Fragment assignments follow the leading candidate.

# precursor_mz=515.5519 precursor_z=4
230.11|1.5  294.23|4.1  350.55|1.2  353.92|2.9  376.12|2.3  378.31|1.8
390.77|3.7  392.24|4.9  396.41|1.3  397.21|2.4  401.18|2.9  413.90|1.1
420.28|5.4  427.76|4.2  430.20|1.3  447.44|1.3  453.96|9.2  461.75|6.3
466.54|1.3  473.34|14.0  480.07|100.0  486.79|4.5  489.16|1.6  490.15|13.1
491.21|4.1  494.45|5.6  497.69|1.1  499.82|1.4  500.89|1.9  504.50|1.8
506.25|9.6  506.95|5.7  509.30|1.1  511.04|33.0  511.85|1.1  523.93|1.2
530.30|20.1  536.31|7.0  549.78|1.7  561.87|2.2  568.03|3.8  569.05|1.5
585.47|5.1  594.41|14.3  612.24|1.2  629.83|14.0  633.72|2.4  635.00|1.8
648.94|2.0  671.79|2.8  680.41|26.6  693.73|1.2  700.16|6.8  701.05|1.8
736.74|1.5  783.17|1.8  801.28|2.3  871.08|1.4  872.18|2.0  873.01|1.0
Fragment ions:
m/z 376.12: y1 +K[TMT6plex]
m/z 461.75: y5^2
m/z 530.30: y6^2 +H
m/z 594.41: y7^2 +Q
m/z 629.83: y8^2 +A
m/z 680.41: y9^2 +T
m/z 453.96: y9^3
m/z 490.15: b2 +[TMT6plex]-LF
m/z 473.34: b2-NH3
m/z 427.76: b6-H2O^2
m/z 511.04: prec-H2O^4
m/z 491.21: b2+i
Assignment: [TMT6plex]-LFPLTAQHENFRK[TMT6plex]
Conf.: confident, 99%
Competing matches: n/a
Mods: a TMT 6/10/11-plex tag on the N-terminus and a TMT 6/10/11-plex tag on K13
Calculated monoisotopic mass: 2058.1780 Da
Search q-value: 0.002
Precursor neutral mass: 2058.178 Da
Residues the ladder does not order: L1-F2, P3-L4, E9-R12

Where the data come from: Sample source (organism): Mus musculus. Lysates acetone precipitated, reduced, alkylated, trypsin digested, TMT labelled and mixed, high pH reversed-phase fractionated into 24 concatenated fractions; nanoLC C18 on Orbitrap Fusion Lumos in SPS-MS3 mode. Protein cleavage by trypsin. Tandem mass spectra were obtained by CID. The fragment scans are low resolution (about ±0.5 m/z).